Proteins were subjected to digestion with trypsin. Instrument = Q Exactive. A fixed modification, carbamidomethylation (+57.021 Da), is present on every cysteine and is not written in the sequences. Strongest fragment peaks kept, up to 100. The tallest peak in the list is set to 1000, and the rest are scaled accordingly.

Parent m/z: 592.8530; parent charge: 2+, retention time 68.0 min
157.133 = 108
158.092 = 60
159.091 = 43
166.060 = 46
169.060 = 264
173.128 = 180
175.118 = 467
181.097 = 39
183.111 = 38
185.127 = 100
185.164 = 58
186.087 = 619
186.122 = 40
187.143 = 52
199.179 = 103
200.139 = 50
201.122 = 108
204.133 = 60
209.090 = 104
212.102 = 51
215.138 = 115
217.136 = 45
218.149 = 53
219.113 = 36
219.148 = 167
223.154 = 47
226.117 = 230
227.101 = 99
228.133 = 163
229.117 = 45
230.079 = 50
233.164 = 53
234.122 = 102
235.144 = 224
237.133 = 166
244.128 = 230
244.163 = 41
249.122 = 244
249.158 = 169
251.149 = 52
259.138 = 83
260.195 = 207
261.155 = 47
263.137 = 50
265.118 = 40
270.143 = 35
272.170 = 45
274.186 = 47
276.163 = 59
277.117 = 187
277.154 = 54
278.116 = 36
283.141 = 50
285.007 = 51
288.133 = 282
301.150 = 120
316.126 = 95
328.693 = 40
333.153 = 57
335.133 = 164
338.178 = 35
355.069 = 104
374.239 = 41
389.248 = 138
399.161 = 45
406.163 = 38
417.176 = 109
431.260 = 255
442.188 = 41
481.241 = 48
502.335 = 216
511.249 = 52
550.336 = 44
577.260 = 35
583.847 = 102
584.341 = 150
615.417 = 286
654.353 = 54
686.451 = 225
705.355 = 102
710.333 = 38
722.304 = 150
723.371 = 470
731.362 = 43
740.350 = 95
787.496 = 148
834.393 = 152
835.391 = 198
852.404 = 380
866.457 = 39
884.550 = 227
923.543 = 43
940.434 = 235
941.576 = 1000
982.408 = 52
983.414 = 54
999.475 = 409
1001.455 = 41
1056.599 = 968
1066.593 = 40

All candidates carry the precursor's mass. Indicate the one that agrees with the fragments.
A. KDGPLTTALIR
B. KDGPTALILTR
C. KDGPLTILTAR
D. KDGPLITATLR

Choose B, KDGPTALILTR. Matches (b and y ions) = 7 for A, 12 for B, 7 for C and 8 for D.

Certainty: very strong, 99%
Annotated peaks:
y1	175.118
y2	276.163
y3	389.248
y4	502.335
y5	615.417
y6	686.451
y7	787.496
y8	884.550
y9	941.576
y10	1056.599
b2	244.128
b3	301.150
y1-NH3	158.092
y2-NH3	259.138
b2-H2O	226.117
b2-NH3	227.101
b3-H2O	283.141
b5-H2O	481.241
parent-H2O^2	583.847
parent-NH3^2	584.341
PTA internal	270.143